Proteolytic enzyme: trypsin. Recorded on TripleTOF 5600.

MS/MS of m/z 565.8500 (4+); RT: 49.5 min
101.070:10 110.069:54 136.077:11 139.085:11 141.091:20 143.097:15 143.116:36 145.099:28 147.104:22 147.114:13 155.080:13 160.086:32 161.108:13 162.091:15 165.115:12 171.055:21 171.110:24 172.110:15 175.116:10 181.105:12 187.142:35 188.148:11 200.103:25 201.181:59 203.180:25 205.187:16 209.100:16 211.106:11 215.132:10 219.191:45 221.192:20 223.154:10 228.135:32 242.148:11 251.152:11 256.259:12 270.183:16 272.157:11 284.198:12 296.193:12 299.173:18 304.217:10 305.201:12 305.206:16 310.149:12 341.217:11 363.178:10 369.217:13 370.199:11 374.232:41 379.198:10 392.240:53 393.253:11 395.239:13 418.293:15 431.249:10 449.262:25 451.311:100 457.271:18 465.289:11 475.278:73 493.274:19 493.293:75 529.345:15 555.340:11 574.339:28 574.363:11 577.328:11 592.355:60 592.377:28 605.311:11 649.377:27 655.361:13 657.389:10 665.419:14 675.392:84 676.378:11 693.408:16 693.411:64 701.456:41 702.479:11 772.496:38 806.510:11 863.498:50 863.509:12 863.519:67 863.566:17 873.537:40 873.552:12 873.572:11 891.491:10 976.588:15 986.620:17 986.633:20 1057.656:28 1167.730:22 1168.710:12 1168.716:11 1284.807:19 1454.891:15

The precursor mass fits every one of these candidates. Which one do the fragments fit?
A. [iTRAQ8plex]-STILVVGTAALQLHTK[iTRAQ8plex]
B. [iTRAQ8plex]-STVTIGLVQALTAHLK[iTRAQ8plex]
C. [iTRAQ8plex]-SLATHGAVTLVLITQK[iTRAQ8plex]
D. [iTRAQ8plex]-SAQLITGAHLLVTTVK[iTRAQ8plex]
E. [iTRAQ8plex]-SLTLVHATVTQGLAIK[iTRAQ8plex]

B, peptide [iTRAQ8plex]-STVTIGLVQALTAHLK[iTRAQ8plex].

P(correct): 99%
Ion assignments:
Imm-Q	101.070
Imm-H	110.069
internal-TIG	272.157
internal-TAH	310.149
internal-LVQ	341.217
b1	392.240
y1	451.311
a2	465.289
b2-H2O	475.278
b2	493.293
y7++	529.345
b3-H2O	574.339
b3	592.355
b4-H2O	675.392
b4	693.408
y3	701.456
y4	772.496
b6	863.509
y5	873.552
b7	976.588
y6	986.633
y7	1057.656
y8-H2O	1167.730
y8-NH3	1168.710
y9	1284.807
y11	1454.891